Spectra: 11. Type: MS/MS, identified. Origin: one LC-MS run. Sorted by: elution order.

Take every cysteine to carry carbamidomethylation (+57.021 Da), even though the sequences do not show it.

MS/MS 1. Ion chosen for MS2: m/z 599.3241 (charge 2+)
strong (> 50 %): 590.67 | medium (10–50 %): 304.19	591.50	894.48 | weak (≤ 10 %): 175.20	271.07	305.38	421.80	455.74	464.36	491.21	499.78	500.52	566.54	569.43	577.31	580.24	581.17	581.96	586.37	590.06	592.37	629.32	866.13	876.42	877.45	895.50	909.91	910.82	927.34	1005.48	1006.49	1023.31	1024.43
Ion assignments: 304.19 -> y2 | 464.36 -> y8^2 | 581.17 -> a7 | 590.67 -> precursor-H2O^2 | 876.42 -> b9-H2O | 877.45 -> b9-NH3 | 894.48 -> b9 | 895.50 -> b9 13C | 927.34 -> y8 | 1006.49 -> b10-NH3 | 1023.31 -> b10 | 1024.43 -> b10 13C
Matches:
* QAAPALGREER | 90%
PTMs: none
Error: +6.2 ppm
Matched intensity: 74%
Protein match: Cell division protein ZapA (C8U37_109130, A0A2T5IKL0)
Measured neutral mass: 1196.634 Da

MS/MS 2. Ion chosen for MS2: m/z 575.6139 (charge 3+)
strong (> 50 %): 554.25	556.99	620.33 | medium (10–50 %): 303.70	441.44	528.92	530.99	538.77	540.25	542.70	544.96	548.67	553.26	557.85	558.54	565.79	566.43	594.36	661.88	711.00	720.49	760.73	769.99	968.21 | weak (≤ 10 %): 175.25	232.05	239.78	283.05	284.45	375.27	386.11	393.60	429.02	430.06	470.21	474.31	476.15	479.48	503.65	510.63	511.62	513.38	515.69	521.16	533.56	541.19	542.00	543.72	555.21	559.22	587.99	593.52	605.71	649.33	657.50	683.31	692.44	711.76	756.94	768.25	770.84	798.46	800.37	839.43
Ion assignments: 528.92 -> y9^2 | 540.25 -> b5 | 541.19 -> b5 13C | 553.26 -> b10^2 | 556.99 -> y14^3 | 620.33 -> y5 | 661.88 -> y11^2 | 760.73 -> y13^2 | 768.25 -> b7 | 839.43 -> b8 | 968.21 -> b9
Matches:
* GM[+15.9949]VVHEVAEHPSNFR | 99%
PTMs: oxidation on M2
Error: +5.7 ppm
Matched intensity: 30%
Protein match: Carbamoyl phosphate synthase small chain (carA, A0A2T5IN89)
Measured neutral mass: 1723.820 Da

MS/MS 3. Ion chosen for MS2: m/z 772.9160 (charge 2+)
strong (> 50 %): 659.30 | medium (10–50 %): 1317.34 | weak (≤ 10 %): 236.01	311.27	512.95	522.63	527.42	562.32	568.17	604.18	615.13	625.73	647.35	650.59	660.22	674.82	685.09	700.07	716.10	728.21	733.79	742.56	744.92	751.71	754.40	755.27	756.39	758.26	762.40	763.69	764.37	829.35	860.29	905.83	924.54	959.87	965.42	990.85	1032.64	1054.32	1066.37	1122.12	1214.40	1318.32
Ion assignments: 659.30 -> y13^2 | 763.69 -> precursor-H2O^2 | 860.29 -> y9 | 1317.34 -> y13 | 1318.32 -> y13 13C
Matches:
* NIPNM[+15.9949]VGQISSGLAK | 99%
PTMs: oxidation on M5
Error: +9.5 ppm
Matched intensity: 64%
Protein match: D-3-phosphoglycerate dehydrogenase (C8U37_105167, A0A2T5IN82)
Measured neutral mass: 1543.817 Da

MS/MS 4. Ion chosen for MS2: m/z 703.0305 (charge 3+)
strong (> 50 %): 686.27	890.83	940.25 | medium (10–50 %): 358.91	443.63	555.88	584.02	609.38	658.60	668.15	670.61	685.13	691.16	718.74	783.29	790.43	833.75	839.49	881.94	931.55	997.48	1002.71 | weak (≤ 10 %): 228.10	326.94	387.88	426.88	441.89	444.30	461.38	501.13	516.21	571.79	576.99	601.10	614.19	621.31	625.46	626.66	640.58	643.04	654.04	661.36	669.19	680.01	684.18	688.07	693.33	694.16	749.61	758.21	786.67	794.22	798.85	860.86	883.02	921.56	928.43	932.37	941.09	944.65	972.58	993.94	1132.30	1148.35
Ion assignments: 228.10 -> b2 | 387.88 -> y7^2 | 461.38 -> y8^2 | 658.60 -> b11-H2O^2 | 718.74 -> y12^2 | 783.29 -> y13^2 | 833.75 -> y14^2 | 881.94 -> y15-H2O^2 | 890.83 -> y15^2 | 921.56 -> y8 | 931.55 -> y16-H2O^2 or a8 | 940.25 -> y16^2 | 997.48 -> y17^2
Matches:
* INVNTECQQVFTAAVREK | 99%
PTMs: only the fixed ones
Error: +8.0 ppm
Matched intensity: 39%
Protein match: Fructose-bisphosphate aldolase (C8U37_11733, A0A2T5IF45)
Measured neutral mass: 2106.070 Da

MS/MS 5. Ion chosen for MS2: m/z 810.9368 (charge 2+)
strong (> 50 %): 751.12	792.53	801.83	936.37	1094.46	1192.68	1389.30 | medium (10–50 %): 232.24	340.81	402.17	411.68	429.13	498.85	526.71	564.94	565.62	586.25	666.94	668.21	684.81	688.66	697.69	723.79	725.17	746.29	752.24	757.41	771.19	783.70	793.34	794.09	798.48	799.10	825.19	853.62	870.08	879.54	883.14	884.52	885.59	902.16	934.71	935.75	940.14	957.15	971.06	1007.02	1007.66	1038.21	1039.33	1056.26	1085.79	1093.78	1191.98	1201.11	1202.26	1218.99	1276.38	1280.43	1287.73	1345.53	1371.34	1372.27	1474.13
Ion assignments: 232.24 -> y2 | 402.17 -> y4 | 586.25 -> a5 | 668.21 -> b6-NH3 | 697.69 -> y13^2 | 725.17 -> b7-NH3 | 751.12 -> y7 | 752.24 -> y7 13C | 801.83 -> precursor-H2O^2 | 879.54 -> y8 | 936.37 -> y9 | 1007.66 -> y10 | 1056.26 -> b10 | 1094.46 -> y11 | 1276.38 -> b12 | 1280.43 -> y12
Matches:
* LLNWSAGQSVYGLGR | 99%
PTMs: none
Error: +10.5 ppm
Matched intensity: 32%
Protein match: UDP-galactopyranose mutase (C8U37_10244, A0A2T5IQ39)
Measured neutral mass: 1619.859 Da

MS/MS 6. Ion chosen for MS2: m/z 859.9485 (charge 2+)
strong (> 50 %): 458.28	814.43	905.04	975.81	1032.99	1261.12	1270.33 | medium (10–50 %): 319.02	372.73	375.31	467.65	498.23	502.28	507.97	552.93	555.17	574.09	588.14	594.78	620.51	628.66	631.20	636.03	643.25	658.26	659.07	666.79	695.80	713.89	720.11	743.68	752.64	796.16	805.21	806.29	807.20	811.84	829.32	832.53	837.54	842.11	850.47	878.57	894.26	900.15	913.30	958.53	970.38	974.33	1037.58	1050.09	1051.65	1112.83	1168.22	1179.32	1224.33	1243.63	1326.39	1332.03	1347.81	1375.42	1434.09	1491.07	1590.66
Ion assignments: 458.28 -> y4 | 631.20 -> a6 | 636.03 -> y12^2 | 659.07 -> b6 | 814.43 -> y8 | 913.30 -> y9 | 958.53 -> b9-H2O | 1243.63 -> b12-H2O | 1270.33 -> y12
Matches:
* VEGYPLFVADGLPGER | 99%
PTMs: none
Error: +8.7 ppm
Matched intensity: 23%
Protein match: 23S rRNA m(5)U-1939 methyltransferase (C8U37_10689, A0A2T5IMB5)
Measured neutral mass: 1717.882 Da

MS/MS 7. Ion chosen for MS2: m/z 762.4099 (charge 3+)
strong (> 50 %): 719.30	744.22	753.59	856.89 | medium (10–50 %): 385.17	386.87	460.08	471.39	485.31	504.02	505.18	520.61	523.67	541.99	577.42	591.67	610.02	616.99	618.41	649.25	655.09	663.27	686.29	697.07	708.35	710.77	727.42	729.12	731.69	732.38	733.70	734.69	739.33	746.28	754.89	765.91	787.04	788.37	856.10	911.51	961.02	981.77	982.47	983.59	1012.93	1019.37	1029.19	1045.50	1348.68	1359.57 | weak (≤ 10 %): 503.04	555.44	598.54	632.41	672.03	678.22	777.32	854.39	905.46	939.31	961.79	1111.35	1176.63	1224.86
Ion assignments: 505.18 -> y5 | 618.41 -> y6 | 663.27 -> y12^2 | 744.22 -> b7-H2O | 753.59 -> y14-H2O^2 | 765.91 -> b14^2 | 854.39 -> y8 | 856.89 -> y16^2 | 982.47 -> y9 | 983.59 -> y9 13C | 1012.93 -> y19^2 | 1111.35 -> y10
Matches:
* FLEAIGMPTTLEQVHLTGATR | 90%
PTMs: none
Error: +8.4 ppm
Matched intensity: 33%
Protein match: Glycerol dehydrogenase (C8U37_10421, A0A2T5INH3)
Measured neutral mass: 2284.208 Da

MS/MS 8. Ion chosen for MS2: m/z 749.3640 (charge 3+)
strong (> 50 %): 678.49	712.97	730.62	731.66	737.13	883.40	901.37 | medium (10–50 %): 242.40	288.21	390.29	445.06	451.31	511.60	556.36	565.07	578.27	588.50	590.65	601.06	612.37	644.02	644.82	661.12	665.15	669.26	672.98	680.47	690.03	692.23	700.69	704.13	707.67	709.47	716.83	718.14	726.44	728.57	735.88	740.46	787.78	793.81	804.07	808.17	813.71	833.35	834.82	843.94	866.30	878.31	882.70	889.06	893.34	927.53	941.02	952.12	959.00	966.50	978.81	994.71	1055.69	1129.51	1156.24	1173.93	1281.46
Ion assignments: 445.06 -> b4 | 565.07 -> b11^2 | 661.12 -> b6 | 718.14 -> y6-H2O | 843.94 -> y15^2 | 883.40 -> y7 | 901.37 -> y16^2 | 1129.51 -> b11
Matches:
* ESVEDTAKVLGSM[+15.9949]FDGIEFR | 90%
PTMs: oxidation on M13
Error: +5.7 ppm
Matched intensity: 13%
Protein match: Ornithine carbamoyltransferase (C8U37_11383, A0A2T5IIQ2)
Measured neutral mass: 2245.070 Da

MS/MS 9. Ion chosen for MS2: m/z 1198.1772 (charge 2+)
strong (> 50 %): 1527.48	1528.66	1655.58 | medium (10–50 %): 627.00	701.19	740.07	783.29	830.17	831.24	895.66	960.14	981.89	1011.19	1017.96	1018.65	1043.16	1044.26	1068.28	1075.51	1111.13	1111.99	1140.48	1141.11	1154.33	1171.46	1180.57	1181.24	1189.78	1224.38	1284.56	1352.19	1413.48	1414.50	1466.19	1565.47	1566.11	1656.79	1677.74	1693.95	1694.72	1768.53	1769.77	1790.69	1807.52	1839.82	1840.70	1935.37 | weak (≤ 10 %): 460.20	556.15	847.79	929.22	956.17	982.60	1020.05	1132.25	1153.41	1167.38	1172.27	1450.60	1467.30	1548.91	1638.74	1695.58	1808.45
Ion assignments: 460.20 -> y4 | 556.15 -> b5 or b10^2 | 627.00 -> b6 | 701.19 -> y6 | 740.07 -> b7 | 783.29 -> b14^2 | 830.17 -> y7 | 831.24 -> y7 13C | 847.79 -> b15^2 | 929.22 -> y8 | 1017.96 -> b18^2 | 1020.05 -> y18^2 | 1043.16 -> y9 | 1044.26 -> y9 13C | 1111.13 -> b10 | 1111.99 -> b10 13C | 1140.48 -> y20^2 | 1153.41 -> y10-H2O | 1154.33 -> y10-NH3 | 1171.46 -> y10 | 1172.27 -> y10 13C | 1224.38 -> b11 | 1284.56 -> y11 | 1413.48 -> y12 | 1414.50 -> y12 13C | 1527.48 -> y13 | 1528.66 -> y13 13C | 1565.47 -> b14 | 1655.58 -> y14 | 1694.72 -> b15 | 1695.58 -> b15 13C | 1768.53 -> y15 | 1790.69 -> b16-NH3 | 1807.52 -> b16 | 1808.45 -> b16 13C | 1839.82 -> y16 | 1840.70 -> y16 13C
Matches:
* DIQQAALKNEIQNVELQVITK | 99%
PTMs: none
Error: +11.7 ppm
Matched intensity: 68%
Protein match: Large ribosomal subunit protein bL25 (rplY, A0A2T5IE17)
Measured neutral mass: 2394.340 Da

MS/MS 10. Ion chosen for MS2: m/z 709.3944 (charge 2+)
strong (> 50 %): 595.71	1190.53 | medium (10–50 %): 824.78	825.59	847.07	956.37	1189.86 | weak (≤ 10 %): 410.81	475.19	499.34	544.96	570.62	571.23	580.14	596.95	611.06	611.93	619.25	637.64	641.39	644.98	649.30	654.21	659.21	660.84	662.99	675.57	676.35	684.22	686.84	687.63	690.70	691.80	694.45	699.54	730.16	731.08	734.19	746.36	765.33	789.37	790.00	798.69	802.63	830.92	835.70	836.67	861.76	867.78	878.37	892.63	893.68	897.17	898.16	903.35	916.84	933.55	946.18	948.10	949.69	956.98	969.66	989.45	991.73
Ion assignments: 571.23 -> b5 | 595.71 -> y10^2 | 619.25 -> y5 | 684.22 -> b6 | 734.19 -> y6 | 847.07 -> y7 | 878.37 -> b8-H2O | 1190.53 -> y10
Matches:
* VQPFVIDPFEVK | 90%
PTMs: none
Error: +6.3 ppm
Matched intensity: 41%
Protein match: L-ascorbate 6-phosphate lactonase (C8U37_11529, A0A2T5IGN2)
Measured neutral mass: 1416.774 Da

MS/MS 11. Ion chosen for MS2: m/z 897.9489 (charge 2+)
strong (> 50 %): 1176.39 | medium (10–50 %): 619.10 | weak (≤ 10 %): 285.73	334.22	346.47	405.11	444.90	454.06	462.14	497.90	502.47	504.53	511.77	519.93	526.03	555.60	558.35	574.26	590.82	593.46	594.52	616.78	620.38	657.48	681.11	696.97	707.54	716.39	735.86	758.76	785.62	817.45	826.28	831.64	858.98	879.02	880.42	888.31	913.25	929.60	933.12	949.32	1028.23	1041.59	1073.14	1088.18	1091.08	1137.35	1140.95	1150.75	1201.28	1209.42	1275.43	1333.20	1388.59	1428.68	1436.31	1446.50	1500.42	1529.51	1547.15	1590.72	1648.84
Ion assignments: 462.14 -> y4 | 619.10 -> b6 | 1176.39 -> y10
Matches:
* DFEGAVPDLLM[+15.9949]ELTTK | 90%
PTMs: oxidation on M11
Error: +4.2 ppm
Matched intensity: 40%
Protein match: Ribosome biogenesis GTPase A (C8U37_10814, A0A2T5IKU9)
Measured neutral mass: 1793.883 Da

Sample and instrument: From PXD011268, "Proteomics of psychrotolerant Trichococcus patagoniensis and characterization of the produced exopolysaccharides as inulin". The specimen is from Trichococcus patagoniensis. Sample conditions: strain: DSM 18806T; material: cells; treatment: growth at 0 °C; extract: French press lysate, in-gel tryptic digest; fraction: gel slice c. Enzyme: trypsin. Setup: LTQ Orbitrap, CID. Fragment tolerance: 0.5 m/z.